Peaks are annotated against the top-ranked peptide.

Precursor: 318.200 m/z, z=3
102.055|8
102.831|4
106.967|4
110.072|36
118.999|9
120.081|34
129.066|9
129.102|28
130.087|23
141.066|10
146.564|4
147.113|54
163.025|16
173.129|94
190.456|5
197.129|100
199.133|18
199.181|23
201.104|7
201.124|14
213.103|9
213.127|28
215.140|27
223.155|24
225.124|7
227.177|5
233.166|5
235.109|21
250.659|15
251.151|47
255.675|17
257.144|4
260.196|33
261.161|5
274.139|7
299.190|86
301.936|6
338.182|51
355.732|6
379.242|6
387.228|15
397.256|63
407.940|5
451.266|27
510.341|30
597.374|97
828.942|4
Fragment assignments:
  597.37 y5
  173.13 int. IS-CO
  299.19 y5++
  397.26 y3
  147.11 y1
  338.18 int. SLH
  251.15 int. LH
  110.07 immonium H
  260.20 y2
  510.34 y4
  129.10 y1-H2O
  451.27 int. ISLH
  215.14 a2
  223.16 int. LH-CO
  130.09 y1-NH3
  199.18 int. LI-CO
  199.13 y3++
  255.68 y4++
  201.12 int. IS
  102.06 a1
  225.12 b2-H2O
  355.73 y6++
  227.18 int. LI
Best hit: ELISLHIK
Confidence in the match: very strong, 99%
Modifications: none
Chemical formula: C44H77N11O12
Calculated mass: 951.5753 Da
Share of listed intensity explained: 71%
Backbone bonds with an ion: 6 of 7
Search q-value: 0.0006
Protein's organism: Mus musculus
Measured neutral mass: 951.578 Da
Order not fixed by the main ion series: E1-L2

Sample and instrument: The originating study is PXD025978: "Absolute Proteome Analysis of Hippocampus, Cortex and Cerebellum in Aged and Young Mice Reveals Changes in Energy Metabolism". The sample comes from Mus musculus. Sample details: strain: C57BL/10J; extract: SDS lysate, MED FASP LysC and trypsin digest. Proteolysis was carried out with trypsin. Recorded with HCD fragmentation (instrument: Q Exactive HF).